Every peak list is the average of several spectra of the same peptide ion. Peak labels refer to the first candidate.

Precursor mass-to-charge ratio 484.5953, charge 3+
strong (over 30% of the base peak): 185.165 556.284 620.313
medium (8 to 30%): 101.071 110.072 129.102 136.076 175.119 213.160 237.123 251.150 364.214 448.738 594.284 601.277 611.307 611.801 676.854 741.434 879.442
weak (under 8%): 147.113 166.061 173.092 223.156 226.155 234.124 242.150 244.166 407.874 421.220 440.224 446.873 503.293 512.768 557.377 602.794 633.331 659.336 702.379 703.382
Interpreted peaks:
175.119	y1
448.738	y8++
512.768	y9++
556.284	y10++
620.313	y11++
676.854	y12++
213.160	b2
440.224	y4-NH3
879.442	y8-NH3
611.307	y11-H2O++
611.801	y11-NH3++
185.165	a2
242.150	int LQ
101.071	Q immonium
Proposed peptide: VLQSQPGERNPAR (prob. 0.99)
Elemental formula: C60H102N22O20
Calculated mass: 1450.7641 Da
Intensity explained: 64%
Cleavages seen: 6 of 12
From protein: Uncharacterized protein YhhA (yhhA, P0ADX7)
Organism: Escherichia coli
Stretches of unproven order: P6-A12

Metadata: Source species: Escherichia coli. These are HCD spectra.